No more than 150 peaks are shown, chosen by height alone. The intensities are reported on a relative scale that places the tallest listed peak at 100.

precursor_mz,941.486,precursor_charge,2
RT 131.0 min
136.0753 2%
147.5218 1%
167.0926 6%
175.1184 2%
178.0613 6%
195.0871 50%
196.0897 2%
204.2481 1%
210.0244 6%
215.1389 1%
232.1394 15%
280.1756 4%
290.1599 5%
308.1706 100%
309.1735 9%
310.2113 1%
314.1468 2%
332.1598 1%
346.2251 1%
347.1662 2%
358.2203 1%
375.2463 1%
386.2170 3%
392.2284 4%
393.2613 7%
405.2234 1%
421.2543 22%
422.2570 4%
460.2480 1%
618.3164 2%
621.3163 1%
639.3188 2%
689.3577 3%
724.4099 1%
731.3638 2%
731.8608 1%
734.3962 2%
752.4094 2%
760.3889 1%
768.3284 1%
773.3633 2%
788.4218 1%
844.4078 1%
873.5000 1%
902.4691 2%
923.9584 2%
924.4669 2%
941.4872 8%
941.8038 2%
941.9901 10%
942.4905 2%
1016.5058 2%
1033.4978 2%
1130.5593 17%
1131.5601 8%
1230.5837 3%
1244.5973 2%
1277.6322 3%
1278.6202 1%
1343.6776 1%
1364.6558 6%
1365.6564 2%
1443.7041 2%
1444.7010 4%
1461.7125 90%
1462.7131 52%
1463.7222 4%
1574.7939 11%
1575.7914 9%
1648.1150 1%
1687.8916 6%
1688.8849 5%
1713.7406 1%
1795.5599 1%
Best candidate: GHLLPSFPMNVASAIDGR
Chance of being right: 99%
Theoretical neutral mass: 1880.9567 Da
Backbone bonds with an ion: 15 of 17
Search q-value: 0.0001
Precursor neutral mass: 1880.957 Da
Order not fixed by the main ion series: G1-H2, S13-A14
Fragment ions:
175.1184,y_1
232.1394,y_2
347.1662,y_3
460.2480,y_4
618.3164,y_6
689.3577,y_7
788.4218,y_8
902.4691,y_9
1033.4978,y_10
1130.5593,y_11
1277.6322,y_12
639.3188,y_12^2+
1364.6558,y_13
1461.7125,y_14
731.3638,y_14^2+
1574.7939,y_15
1687.8916,y_16
195.0871,b_2
308.1706,b_3
421.2543,b_4
752.4094,b_7
1443.7041,y_14-H2O
1444.7010,y_14-NH3
290.1599,b_3-H2O
734.3962,b_7-H2O
167.0926,a_2
280.1756,a_3
393.2613,a_4
724.4099,a_7
941.4872,parent^2+
314.1468,internal-PSF-H2O
332.1598,internal-PSF
196.0897,b_2 isotope
309.1735,b_3 isotope
422.2570,b_4 isotope
731.8608,y_14^2+ isotope
941.9901,parent^2+ isotope
942.4905,parent^2+ 2nd isotope
1131.5601,y_11 isotope
1365.6564,y_13 isotope
1462.7131,y_14 isotope
1463.7222,y_14 2nd isotope
1575.7914,y_15 isotope
1688.8849,y_16 isotope

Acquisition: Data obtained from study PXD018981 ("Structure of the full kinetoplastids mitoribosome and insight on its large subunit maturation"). Species listed for the study: Leishmania tarentolae and Trypanosoma cruzi cruzi. The protein sample was treated with trypsin for digestion. The data come from Q Exactive.